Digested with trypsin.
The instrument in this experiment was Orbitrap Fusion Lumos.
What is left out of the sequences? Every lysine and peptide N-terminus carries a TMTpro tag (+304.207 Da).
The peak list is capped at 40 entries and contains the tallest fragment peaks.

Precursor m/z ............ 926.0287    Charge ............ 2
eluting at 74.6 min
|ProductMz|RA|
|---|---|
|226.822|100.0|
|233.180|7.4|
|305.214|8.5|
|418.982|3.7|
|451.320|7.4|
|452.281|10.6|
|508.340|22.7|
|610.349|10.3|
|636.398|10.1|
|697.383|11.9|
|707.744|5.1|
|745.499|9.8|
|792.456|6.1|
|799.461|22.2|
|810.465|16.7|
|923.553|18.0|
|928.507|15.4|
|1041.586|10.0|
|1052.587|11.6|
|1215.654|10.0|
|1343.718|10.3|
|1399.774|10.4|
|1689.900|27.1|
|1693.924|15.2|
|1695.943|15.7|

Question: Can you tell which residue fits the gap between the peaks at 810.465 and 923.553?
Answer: Taking the difference yields 113.088, in agreement with leucine or isoleucine (L/I), residue mass 113.084.

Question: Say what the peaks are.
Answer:
y1 +K 451.320
y2 +G 508.340
y3 +Q 636.398
y4 +Y 799.461
y5 +E 928.507
y6 +I 1041.586
y10 1399.774
b1 +F 452.281
b3 +GT 610.349
b4 +S 697.383
b5 +L 810.465
b6 +I 923.553
b7 +E 1052.587
b8 +Y 1215.654
b9 +Q 1343.718
b5-18 792.456
tag ion 305.214

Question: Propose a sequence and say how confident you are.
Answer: FGTSLIEYQGK
Certainty: near certain